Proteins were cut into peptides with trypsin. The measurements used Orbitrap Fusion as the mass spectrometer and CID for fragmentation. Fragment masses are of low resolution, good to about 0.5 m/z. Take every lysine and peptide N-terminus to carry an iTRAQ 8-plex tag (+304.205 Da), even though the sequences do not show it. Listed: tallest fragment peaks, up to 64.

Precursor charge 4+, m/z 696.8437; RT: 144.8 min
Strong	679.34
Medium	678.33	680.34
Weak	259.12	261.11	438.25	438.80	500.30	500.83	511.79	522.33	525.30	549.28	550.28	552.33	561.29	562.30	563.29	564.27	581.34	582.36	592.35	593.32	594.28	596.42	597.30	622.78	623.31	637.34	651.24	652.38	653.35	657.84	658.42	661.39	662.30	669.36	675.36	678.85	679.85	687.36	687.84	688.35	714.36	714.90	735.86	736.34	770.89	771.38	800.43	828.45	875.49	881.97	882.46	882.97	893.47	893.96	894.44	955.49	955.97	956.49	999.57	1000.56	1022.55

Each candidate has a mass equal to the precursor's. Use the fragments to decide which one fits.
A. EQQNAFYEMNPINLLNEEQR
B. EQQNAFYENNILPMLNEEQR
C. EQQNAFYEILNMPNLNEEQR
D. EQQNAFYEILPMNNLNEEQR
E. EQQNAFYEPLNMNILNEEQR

EQQNAFYEILNMPNLNEEQR, candidate C. Matches (b and y ions) = 9 for A, 10 for B, 13 for C, 11 for D and 10 for E.

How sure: 99%
Fragment annotation:
ion	m/z
b5(2+)	438.25
y8(2+)	500.30
y4	561.29
b2	562.30
b7(2+)	593.32
y10(2+)	622.78
y5	675.36
y11(2+)	679.34
y12(2+)	735.86
b10(2+)	770.89
y13(2+)	800.43
b5	875.49
y14(2+)	881.97
b12(2+)	893.47
y15(2+)	955.49
y8	999.57
y8 13C	1000.56
b6	1022.55